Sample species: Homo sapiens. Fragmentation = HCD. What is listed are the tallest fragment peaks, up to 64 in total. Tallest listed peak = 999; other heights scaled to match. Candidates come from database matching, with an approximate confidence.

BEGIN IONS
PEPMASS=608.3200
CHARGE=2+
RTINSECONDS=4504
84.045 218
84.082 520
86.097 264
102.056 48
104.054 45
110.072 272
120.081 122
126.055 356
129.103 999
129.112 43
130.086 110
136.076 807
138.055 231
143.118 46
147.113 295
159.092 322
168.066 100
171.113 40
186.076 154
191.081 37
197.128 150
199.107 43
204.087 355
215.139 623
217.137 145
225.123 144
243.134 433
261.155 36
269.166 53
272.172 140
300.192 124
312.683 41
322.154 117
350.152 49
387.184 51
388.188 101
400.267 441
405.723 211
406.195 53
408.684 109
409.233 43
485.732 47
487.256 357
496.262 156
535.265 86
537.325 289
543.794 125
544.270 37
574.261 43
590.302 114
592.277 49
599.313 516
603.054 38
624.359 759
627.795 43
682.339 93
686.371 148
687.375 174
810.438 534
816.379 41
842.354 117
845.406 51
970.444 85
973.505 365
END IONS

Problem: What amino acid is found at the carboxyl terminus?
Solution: K = lysine.

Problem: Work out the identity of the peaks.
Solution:
| m/z | ion |
|---|---|
| 84.082 | imm K-NH3 |
| 86.097 | imm L/I |
| 102.056 | a1 |
| 110.072 | imm H |
| 129.103 | y1-H2O |
| 129.112 | imm R |
| 130.086 | y1-NH3 |
| 136.076 | imm Y |
| 147.113 | y1 |
| 159.092 | imm W |
| 215.139 | a2 |
| 225.123 | b2-H2O |
| 243.134 | b2 |
| 269.166 | y4^2+ |
| 312.683 | y5^2+ |
| 322.154 | int(SHP) |
| 350.152 | int(YW) |
| 388.188 | b3-H2O |
| 400.267 | y3 |
| 405.723 | y6^2+ |
| 406.195 | b3 |
| 408.684 | b6^2+ |
| 487.256 | y7^2+ |
| 535.265 | b8^2+ |
| 537.325 | y4 |
| 543.794 | y8^2+ |
| 574.261 | b4-H2O |
| 592.277 | b4 |
| 599.313 | prec-H2O^2+ |
| 624.359 | y5 |
| 810.438 | y6 |
| 973.505 | y7 |

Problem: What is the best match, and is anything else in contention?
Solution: Q[+0.9840]LYWSHPRK (very strong)